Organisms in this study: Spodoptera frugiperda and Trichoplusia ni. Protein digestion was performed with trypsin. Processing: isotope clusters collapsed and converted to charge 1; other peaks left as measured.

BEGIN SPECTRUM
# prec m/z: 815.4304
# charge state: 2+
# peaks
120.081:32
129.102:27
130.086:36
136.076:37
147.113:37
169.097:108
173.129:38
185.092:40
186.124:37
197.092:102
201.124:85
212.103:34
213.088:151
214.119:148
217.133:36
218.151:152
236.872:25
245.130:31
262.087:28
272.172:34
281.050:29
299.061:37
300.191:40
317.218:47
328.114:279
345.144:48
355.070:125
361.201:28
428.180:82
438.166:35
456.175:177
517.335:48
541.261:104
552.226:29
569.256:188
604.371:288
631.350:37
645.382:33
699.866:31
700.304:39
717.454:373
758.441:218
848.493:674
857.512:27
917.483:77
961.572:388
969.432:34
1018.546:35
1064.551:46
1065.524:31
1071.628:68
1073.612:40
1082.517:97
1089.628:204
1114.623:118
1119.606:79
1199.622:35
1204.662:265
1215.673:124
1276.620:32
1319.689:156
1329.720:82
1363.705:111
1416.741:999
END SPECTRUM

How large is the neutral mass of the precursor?
1628.846 Da = 2 × (m/z − 1.00728).

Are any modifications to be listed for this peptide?
No, there is none to report.

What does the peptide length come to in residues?
Number of residues: 15.

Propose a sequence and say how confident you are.
VNPDDQLMLSSLVAK 99%

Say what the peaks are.
y1-H2O at 129.102 | y1-NH3 at 130.086 | y1 at 147.113 | int PD-CO at 185.092 | a2 at 186.124 | b2-NH3 at 197.092 | y2-NH3 at 201.124 | int NP at 212.103 | int PD at 213.088 | b2 at 214.119 | y2 at 218.151 | int LM at 245.130 | y3-NH3 at 300.191 | y3 at 317.218 | int PDD at 328.114 | int PDDQ at 456.175 | y5 at 517.335 | int PDDQL at 569.256 | y6 at 604.371 | y13-H2O²⁺ at 699.866 | y7 at 717.454 | y8 at 848.493 | y9 at 961.572 | y10-H2O at 1071.628 | y10 at 1089.628 | y11 at 1204.662 | y12 at 1319.689 | y13 at 1416.741

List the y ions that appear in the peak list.
y1, y2, y3, y5, y6, y7, y8, y9, y10, y11, y12 and y13.

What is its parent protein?
Ubiquitin-protein ligase E3C (LOC113501769, A0A7E5WEE7, Trichoplusia ni), residues 82 to 96.

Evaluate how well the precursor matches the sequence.
The m/z calculates to 815.4295, so the error is +1.2 ppm.